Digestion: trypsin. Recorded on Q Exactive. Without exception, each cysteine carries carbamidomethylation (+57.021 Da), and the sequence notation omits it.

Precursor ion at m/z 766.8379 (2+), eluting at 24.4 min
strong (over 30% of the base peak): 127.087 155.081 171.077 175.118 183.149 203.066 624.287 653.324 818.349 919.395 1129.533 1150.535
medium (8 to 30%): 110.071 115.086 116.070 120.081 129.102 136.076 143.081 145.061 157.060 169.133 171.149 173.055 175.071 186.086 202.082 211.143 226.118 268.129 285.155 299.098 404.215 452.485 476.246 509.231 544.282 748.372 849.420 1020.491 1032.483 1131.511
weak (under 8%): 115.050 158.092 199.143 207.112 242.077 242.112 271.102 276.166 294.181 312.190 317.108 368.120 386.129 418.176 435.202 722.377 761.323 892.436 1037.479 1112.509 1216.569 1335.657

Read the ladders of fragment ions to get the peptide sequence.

Precursor m/z 766.8379, charge 2+, neutral mass 1531.661 Da.

y ladder from the C-terminus, baseline water + proton = 19.018:
y1 175.118: +156.100 = R
y3 435.202: +260.084 = possibly E + M (order not shown)
y5 761.323: +326.121 = maybe Y + Y
y6 818.349: +57.026 = G
y7 919.395: +101.046 = T
y8 1032.483: +113.088 = L/I
y9 1129.533: +97.050 = P
y10 1216.569: +87.036 = S
Delta mass, final y ion to intact peptide (MH+): 316.10 = residues left unassigned

Series: b; read from: N-terminus; start: a proton (1.007):
b2 203.066: +202.059 = possibly A + M, or D + S (order not shown)
b 317.108: +114.042 = maybe N, or G + G

These singly charged ions give only part of the sequence: {202.059}{114.042}SPLTG{326.121}{260.084}R. I and L are not distinguished.

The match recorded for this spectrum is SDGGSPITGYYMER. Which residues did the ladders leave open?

202.059 Da is SD, whose residues add up to 202.059.
114.042 Da is GG, whose residues add up to 114.043.
326.121 Da is YY, whose residues add up to 326.127.
260.084 Da is ME, whose residues add up to 260.083.
The whole peptide comes to 1531.661 Da, against 1531.661 measured.

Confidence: firm, 99%
Peaks accounted for: 136.076 immonium Y, 158.092 y1-NH3, 175.071 a2, 175.118 y1, 202.082 int(GGS), 203.066 b2, 242.077 b3-H2O, 242.112 int(GSP), 294.181 int(PIT-H2O), 299.098 b4-H2O, 312.190 int(PIT), 317.108 b4, 386.129 b5-H2O, 418.176 y3-NH3, 435.202 y3, 761.323 y5, 818.349 y6, 919.395 y7, 1032.483 y8, 1112.509 y9-NH3, 1129.533 y9, 1216.569 y10